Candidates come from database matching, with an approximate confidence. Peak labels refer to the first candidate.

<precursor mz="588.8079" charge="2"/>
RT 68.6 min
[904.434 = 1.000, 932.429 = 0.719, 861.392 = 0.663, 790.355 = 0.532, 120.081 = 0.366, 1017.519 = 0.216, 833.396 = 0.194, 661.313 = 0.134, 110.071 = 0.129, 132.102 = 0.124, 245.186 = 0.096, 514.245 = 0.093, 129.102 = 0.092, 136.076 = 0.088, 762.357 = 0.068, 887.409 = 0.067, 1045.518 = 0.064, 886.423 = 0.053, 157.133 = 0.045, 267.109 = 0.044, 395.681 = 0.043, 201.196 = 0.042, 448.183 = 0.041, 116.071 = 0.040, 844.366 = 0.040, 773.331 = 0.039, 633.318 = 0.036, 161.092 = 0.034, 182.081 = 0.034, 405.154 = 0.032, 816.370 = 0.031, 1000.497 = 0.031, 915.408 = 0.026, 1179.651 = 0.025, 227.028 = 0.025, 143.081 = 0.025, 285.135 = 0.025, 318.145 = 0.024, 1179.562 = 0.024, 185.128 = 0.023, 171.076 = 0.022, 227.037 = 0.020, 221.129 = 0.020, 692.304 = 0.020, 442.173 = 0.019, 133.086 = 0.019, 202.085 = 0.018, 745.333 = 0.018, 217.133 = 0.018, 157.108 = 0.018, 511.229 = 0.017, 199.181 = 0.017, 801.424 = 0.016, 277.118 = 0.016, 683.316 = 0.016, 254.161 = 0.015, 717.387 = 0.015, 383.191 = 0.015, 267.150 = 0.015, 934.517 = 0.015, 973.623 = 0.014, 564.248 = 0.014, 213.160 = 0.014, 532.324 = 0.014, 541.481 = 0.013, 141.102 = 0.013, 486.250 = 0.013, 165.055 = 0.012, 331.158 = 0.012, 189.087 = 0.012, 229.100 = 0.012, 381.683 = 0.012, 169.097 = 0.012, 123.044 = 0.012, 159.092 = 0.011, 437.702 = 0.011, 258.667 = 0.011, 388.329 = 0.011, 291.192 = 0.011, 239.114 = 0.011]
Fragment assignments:
132.102: y(1)
245.186: y(2)
254.161: b(2)
514.245: b(4)
661.313: b(5)
331.158: b(5)++
790.355: b(6)
395.681: b(6)++
861.392: b(7)
932.429: b(8)
1045.518: b(9)
773.331: b(6)-NH3
844.366: b(7)-NH3
915.408: b(8)-NH3
486.250: a(4)
633.318: a(5)
762.357: a(6)
833.396: a(7)
904.434: a(8)
1017.519: a(9)
143.081: internal AA
157.133: internal AL-CO
185.128: internal AL
229.100: internal PM
277.118: internal EF
120.081: Imm-F
Potential peptides: {"RPMEFEAALL": "99%"}
Mods: none
Elemental formula: C53H85N13O15S
Precursor mass error: +0.3 ppm
Intensity explained: 77%
Backbone bonds with an ion: 7 of 9
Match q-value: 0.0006
From protein: Akirin-1 (AKIRIN1, Q9H9L7)
Residues: 9-18
Species: Homo sapiens

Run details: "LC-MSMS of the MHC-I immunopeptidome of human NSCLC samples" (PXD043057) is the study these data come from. The sample derives from Homo sapiens. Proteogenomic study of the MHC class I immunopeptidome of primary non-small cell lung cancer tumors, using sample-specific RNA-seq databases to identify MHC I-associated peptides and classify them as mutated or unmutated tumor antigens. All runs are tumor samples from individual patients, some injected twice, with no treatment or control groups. Sample conditions: material: lung tumor tissue; clinical group: non-small cell lung carcinoma; extract: MHC class I immunoprecipitation (W6/32), eluted peptides. Measurement was carried out with no protease digestion. Instrument of acquisition: orbitrap.